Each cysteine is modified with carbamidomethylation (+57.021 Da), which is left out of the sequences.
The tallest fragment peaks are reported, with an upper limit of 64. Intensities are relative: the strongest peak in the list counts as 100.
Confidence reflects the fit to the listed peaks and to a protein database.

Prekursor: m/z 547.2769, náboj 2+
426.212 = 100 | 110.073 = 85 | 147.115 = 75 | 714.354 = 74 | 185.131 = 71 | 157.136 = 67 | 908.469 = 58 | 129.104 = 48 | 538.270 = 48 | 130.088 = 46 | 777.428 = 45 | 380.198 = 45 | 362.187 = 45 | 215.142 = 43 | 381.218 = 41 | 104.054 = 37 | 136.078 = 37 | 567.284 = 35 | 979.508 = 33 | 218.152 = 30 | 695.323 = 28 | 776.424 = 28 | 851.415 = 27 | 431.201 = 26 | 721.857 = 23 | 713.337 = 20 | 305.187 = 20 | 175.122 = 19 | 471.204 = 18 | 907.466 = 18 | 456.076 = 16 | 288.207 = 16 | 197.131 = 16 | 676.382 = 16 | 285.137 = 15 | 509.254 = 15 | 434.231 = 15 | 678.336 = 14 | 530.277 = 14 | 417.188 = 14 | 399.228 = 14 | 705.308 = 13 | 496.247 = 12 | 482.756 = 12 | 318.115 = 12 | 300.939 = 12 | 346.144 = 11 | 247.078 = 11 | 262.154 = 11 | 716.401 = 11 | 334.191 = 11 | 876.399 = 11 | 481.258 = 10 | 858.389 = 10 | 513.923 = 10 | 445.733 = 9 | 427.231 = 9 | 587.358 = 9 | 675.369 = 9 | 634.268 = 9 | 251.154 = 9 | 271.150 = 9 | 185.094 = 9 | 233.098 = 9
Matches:
1. ELHFADYAK: confident
PTMs: none | Formula: C51H72N12O15 | Calculated mass: 1092.5240 Da | Precursor error: +13.9 ppm | Share of listed intensity explained: 55% | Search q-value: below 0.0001 | Source protein: Mga helix-turn-helix domain-containing protein (CKN69_06380, A0A2R8A2X8) | Location: 472-480
Annotation: 426.212 y7^2, 110.073 imm(H), 147.115 y1, 714.354 y6, 129.104 y1-H2O, 538.270 precursor-H2O^2, 130.088 y1-NH3, 380.198 b3, 362.187 b3-H2O, 215.142 a2, 381.218 y3, 136.078 imm(Y), 567.284 y5, 218.152 y2, 695.323 b6-H2O, 851.415 y7, 713.337 b6, 471.204 internal HFAD, 285.137 internal HF, 509.254 b4-H2O, 496.247 y4, 482.756 y8^2, 876.399 b7, 858.389 b7-H2O, 251.154 internal LH
Probable second peptide in the scan: LAMTQIEGTK, 2+, precursor 546.30. Ions: 185.131 b2, 305.187 y3, 434.231 y4, 776.424 y7, 907.466 y8

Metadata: Conditions of this sample: material: bacterial cells; medium: meat simulation medium; time: exponential growth phase. Digestion of the proteins employed trypsin. Spectra were acquired by HCD fragmentation; the instrument was Q Exactive HF-X.